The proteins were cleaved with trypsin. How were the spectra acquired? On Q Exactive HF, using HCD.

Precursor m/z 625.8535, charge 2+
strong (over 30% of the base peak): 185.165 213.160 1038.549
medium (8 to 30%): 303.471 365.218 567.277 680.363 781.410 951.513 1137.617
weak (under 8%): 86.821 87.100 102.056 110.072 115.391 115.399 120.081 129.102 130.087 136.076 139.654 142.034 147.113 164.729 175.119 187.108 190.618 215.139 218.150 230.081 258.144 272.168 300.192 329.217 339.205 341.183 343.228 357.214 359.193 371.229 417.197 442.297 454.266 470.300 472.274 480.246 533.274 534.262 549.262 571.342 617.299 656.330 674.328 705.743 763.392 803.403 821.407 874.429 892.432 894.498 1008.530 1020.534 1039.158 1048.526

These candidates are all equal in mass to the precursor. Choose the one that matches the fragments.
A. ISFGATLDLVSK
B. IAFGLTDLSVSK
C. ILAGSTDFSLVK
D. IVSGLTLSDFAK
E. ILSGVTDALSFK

Select D (IVSGLTLSDFAK).

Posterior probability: 99%
Peak assignments: {"1038.549": "y10", "185.165": "a2", "213.160": "b2", "781.410": "y7", "951.513": "y9", "567.277": "y5", "680.363": "y6", "1137.617": "y11", "365.218": "y3", "894.498": "y8", "480.246": "y4", "1020.534": "y10-H2O", "120.081": "F immonium", "218.150": "y2", "258.144": "int SGL", "359.193": "int SGLT", "147.113": "y1", "357.214": "b4", "129.102": "y1-H2O", "329.217": "a4", "187.108": "int VS", "300.192": "b3", "339.205": "b4-H2O", "215.139": "int LT", "130.087": "y1-NH3", "470.300": "b5", "417.197": "int TLSD", "571.342": "b6", "549.262": "y5-H2O"}